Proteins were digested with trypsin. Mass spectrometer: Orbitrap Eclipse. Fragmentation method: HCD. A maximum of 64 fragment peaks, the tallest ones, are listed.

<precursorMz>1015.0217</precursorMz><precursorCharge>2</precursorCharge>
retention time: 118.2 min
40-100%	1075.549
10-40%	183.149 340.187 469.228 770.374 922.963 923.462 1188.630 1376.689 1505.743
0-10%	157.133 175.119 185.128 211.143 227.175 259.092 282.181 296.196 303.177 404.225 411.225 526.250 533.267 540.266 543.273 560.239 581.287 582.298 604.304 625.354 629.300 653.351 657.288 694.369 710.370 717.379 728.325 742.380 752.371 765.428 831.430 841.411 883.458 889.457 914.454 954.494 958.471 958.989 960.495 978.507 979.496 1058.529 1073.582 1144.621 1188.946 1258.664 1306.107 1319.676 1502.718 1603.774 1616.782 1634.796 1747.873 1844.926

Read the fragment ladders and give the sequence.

For the precursor at m/z 1015.0217 in charge state 2+, the neutral mass is 2028.029 Da.

The y series is read from the C-terminus and starts from water plus a proton (19.018):
y1 175.119: +156.101 = R
y2 303.177: +128.058 = Q
y3 404.225: +101.048 = T
y4 533.267: +129.042 = E
y5 604.304: +71.037 = A
y6 717.379: +113.075 = L/I
y7 831.430: +114.051 = N
y8 978.507: +147.077 = F
y9 1075.549: +97.042 = P
y10 1188.630: +113.081 = L/I
y11 1319.676: +131.046 = M
y12 1376.689: +57.013 = G
y13 1505.743: +129.054 = E
y14 1634.796: +129.053 = E
y15 1747.873: +113.077 = L/I
y16 1844.926: +97.053 = P
Step from the last y ion to MH+: 184.11 = a gap, perhaps A + L/I

b ladder (N-terminus first), start = proton (1.007):
b2 185.128: +184.121 = a gap, perhaps A + L/I
b3 282.181: +97.053 = P
b? 653.351: +371.170 = an unread stretch
b? 710.370: +57.019 = G
b? 841.411: +131.041 = M
b? 954.494: +113.083 = L/I

What the steps support is {184.121}PLEEGMLPFNLAETQR; they leave the rest open. L = Leu or Ile.

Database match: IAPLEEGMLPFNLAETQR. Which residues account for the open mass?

184.121 Da is IA, whose residues add up to 184.121.
The whole peptide comes to 2028.035 Da, against 2028.029 measured.

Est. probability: 99%
Fragment matches:
* 157.133 = a2
* 175.119 = y1
* 183.149 = internal-PL-CO
* 185.128 = b2
* 211.143 = internal-PL
* 259.092 = internal-EE
* 282.181 = b3
* 303.177 = y2
* 340.187 = internal-PLE
* 404.225 = y3
* 411.225 = internal-APLE
* 469.228 = internal-PLEE
* 526.250 = internal-PLEEG
* 533.267 = y4
* 604.304 = y5
* 625.354 = a6
* 653.351 = b6
* 657.288 = internal-PLEEGM
* 710.370 = b7
* 717.379 = y6
* 831.430 = y7
* 841.411 = b8
* 914.454 = y16-NH3²⁺
* 922.963 = y16²⁺
* 923.462 = y16²⁺ isotope
* 954.494 = b9
* 958.471 = y17²⁺
* 960.495 = y8-H2O
* 978.507 = y8
* 1058.529 = y9-NH3
* 1075.549 = y9
* 1188.630 = y10
* 1319.676 = y11
* 1376.689 = y12
* 1505.743 = y13
* 1616.782 = y14-H2O
* 1634.796 = y14
* 1747.873 = y15
* 1844.926 = y16
Probably co-isolated: LISLTDENALAGNEELTVK, charge 2, m/z 1015.53; its peaks: b2 227.175, y8 889.457, y10 1073.582, y11 1144.621, y12 1258.664, y15 1603.774